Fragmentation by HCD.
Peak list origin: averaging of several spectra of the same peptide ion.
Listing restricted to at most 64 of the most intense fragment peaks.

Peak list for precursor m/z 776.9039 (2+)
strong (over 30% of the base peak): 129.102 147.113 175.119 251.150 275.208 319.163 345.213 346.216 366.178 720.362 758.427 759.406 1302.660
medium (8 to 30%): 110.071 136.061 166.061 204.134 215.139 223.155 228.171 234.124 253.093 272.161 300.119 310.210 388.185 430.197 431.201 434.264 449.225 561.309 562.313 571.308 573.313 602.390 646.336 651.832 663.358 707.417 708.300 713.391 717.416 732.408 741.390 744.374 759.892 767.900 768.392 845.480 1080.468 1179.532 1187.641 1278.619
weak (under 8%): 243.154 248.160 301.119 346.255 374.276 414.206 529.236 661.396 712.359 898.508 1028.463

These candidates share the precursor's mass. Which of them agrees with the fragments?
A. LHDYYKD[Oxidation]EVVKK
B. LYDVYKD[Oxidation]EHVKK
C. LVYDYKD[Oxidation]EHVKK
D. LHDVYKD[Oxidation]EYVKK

A, i.e. LHDYYKD[Oxidation]EVVKK.

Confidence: high
Fragment matches:
ion	m/z
y(1)	147.113
y(2)	275.208
y(3)	374.276
y(5)	602.390
y(9)	1187.641
y(10)	1302.660
y(10)++	651.832
y(11)++	720.362
b(2)	251.150
b(3)	366.178
b(4)	529.236
b(8)	1080.468
b(9)	1179.532
y(1)-H2O	129.102
a(2)	223.155
p-H2O++	767.900
p-NH3++	768.392
imm H	110.071